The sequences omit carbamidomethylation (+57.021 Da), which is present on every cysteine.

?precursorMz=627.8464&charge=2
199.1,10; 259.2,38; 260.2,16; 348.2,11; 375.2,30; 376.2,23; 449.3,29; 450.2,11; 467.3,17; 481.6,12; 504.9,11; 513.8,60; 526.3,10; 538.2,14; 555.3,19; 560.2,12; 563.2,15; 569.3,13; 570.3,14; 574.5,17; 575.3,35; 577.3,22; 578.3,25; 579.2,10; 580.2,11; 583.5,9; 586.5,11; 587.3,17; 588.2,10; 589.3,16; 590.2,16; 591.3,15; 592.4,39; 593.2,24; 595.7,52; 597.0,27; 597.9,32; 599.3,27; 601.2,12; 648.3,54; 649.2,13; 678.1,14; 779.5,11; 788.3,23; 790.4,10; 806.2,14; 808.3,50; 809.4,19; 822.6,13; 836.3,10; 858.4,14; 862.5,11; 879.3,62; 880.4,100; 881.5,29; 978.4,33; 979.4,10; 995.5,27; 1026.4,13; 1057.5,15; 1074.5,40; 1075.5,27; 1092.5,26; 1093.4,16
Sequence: R[Label:13C(6)]PDTTAPLTDR[Label:13C(6)] (prob. 0.99)
Bond coverage: 8 of 10
From protein: Conserved oligomeric Golgi complex subunit 3 (COG3, Q96JB2)
Position in protein: 28-38
Measured neutral mass: 1253.678 Da
Peak annotations: [(260.2, "b2"), (375.2, "b3"), (560.2, "b5-NH3"), (577.3, "b5"), (589.3, "y5-H2O"), (648.3, "b6"), (649.2, "b6 13C"), (779.5, "y7"), (858.4, "b8"), (862.5, "y8-H2O"), (880.4, "y8"), (881.5, "y8 13C"), (978.4, "y9-NH3"), (979.4, "y9-NH3 13C"), (995.5, "y9"), (1057.5, "b10-NH3"), (1074.5, "b10"), (1092.5, "y10"), (1093.4, "y10 13C")]

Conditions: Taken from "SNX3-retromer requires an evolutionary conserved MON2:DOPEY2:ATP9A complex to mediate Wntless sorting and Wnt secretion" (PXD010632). Derived from Homo sapiens. Experimental condition: strain: RPE-1; material: cell lysate; extract: GFP nanotrap immunoprecipitation; silac channels: GFP (light), GFP-SNX3 (medium), GFP-SNX12 (heavy). The digesting enzyme was trypsin. The peptide ions were fragmented by CID; the mass spectrometer was LTQ Orbitrap Velos. Fragments were measured at unit resolution, so match them within 0.5 m/z.